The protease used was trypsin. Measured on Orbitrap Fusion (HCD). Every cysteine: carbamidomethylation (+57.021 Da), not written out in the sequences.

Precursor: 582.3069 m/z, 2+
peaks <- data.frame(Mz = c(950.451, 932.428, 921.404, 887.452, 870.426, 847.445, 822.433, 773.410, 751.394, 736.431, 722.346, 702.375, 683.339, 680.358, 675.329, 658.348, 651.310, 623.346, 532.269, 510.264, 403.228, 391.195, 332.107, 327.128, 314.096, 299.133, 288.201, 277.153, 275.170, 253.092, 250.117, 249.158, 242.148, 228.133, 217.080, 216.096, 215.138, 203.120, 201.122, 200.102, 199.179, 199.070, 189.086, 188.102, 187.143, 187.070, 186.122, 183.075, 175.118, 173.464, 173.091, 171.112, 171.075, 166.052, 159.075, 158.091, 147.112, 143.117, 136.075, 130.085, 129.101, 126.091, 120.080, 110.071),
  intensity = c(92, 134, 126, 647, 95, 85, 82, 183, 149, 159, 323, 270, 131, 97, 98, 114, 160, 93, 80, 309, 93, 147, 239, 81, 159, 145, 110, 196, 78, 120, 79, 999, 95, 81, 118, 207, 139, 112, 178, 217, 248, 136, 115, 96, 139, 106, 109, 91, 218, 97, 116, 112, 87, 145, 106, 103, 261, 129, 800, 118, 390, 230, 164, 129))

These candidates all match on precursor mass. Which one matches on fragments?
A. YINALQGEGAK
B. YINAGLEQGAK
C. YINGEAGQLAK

B, that is, YINAGLEQGAK. Ion matches (b and y): 7 for A, 9 for B and 5 for C.

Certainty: 99%
Marked peaks: [(249.158, "a2+"), (136.075, "immonium Y"), (887.452, "y9+"), (129.101, "y1-H2O+"), (702.375, "y7+"), (147.112, "y1+"), (277.153, "b2+"), (773.410, "y8+"), (201.122, "y2-NH3+"), (391.195, "b3+"), (130.085, "y1-NH3+"), (870.426, "y9-NH3+"), (242.148, "internal-AGL"), (403.228, "y4+"), (532.269, "y5+"), (275.170, "y3+")]